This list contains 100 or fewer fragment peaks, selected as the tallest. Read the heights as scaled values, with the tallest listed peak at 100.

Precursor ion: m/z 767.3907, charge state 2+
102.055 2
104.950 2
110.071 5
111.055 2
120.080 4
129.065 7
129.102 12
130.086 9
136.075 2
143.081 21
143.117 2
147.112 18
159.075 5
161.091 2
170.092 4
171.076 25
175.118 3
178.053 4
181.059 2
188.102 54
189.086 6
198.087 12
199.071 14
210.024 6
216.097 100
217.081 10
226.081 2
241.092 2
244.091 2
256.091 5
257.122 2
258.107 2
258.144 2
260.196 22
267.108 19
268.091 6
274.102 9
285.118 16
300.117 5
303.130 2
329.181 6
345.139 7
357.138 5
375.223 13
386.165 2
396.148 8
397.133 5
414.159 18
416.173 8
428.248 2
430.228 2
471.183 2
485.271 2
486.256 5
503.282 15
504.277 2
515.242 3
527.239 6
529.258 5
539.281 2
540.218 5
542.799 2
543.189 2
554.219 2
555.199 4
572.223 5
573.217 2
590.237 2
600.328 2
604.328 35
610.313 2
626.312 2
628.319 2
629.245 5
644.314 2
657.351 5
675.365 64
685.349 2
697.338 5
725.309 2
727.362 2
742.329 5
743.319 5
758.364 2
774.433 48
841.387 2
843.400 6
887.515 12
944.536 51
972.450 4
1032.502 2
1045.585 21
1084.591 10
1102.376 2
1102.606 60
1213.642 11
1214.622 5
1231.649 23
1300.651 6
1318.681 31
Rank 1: NTSEGTGLVATQDIK - almost certain, 99%
PTMs: none
Chemical formula: C63H108N18O26
Precursor mass error: -0.9 ppm
Bond coverage: 13 of 14
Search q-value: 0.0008
Species: Dictyostelium discoideum
Observed mass: 1532.767 Da
Residues the ladder does not order: N1-T2
Fragment matches:
b2	216.097
y6	675.365
y11	1102.606
a2	188.102
y9	944.536
y7	774.433
y5	604.328
y13	1318.681
int. TS-H2O	171.076
y12	1231.649
y2	260.196
y10	1045.585
y1	147.112
b4-H2O	414.159
b3-H2O	285.118
y4	503.282
b2-NH3	199.071
y3	375.223
y8	887.515
b2-H2O	198.087
y1-H2O	129.102
y12-H2O	1213.642
int. SE	217.081
y11-H2O	1084.591
int. SEG	274.102
y1-NH3	130.086
int. ATQD	416.173
int. TQD	345.139
int. TS	189.086
int. GTGL	329.181
b6-H2O	572.223
y4-NH3	486.256
b8-H2O	742.329
b8-NH3	743.319
y12-NH3	1214.622
b7-H2O	629.245
int. SEG-H2O	256.091
y6-H2O	657.351
int. GT	159.075
b6-NH3	573.217
b3	303.130
int. QD	244.091
y4-H2O	485.271
E immonium	102.055
b6	590.237
y11-H2O²⁺	542.799
b5-H2O	471.183
int. TS-CO	161.091

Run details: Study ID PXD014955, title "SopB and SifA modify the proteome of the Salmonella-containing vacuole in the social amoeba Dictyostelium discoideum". The study's record names Dictyostelium discoideum and Salmonella enterica subsp. enterica serovar Typhimurium str. 14028S. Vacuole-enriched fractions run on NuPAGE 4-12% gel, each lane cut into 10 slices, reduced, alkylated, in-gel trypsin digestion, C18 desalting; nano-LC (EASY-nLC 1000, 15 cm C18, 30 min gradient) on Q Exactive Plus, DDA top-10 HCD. Recorded for this sample: fraction: gel slice 5. Proteins were subjected to digestion with trypsin. Fragmentation type: HCD.